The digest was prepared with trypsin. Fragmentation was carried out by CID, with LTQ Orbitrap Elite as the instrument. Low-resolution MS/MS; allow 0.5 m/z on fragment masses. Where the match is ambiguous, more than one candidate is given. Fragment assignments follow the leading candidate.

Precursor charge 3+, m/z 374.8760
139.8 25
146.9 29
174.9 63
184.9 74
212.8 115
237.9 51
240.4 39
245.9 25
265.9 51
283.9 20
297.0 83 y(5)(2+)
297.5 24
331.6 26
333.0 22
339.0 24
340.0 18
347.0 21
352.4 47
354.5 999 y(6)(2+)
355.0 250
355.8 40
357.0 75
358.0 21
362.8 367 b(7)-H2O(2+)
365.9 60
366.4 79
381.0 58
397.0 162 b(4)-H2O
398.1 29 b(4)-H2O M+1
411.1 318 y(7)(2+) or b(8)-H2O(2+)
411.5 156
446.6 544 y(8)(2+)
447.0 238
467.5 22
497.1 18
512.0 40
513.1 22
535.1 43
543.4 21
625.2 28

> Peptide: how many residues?
10 amino acid residues.

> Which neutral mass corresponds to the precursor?
Applying (m/z − 1.00728) × 3 yields 1121.606 Da.

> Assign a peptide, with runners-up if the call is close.
ETAIDLVPHK 0.99

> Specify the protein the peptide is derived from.
3-oxoacyl-[acyl-carrier-protein] synthase 2 (A4U53_09985, A0A179B7Z7, Rhizobium leguminosarum), residues 381 to 390; the same sequence is also encoded elsewhere (other genes: 7).

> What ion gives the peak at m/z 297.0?
m/z: 297.0 | Ion: y(5)(2+) | Description: the last 5 residues (LVPHK), charge 2+

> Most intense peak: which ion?
The peak at m/z 354.5 is y(6)(2+): the last 6 residues (DLVPHK), charge 2+.

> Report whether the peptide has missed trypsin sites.
No missed sites.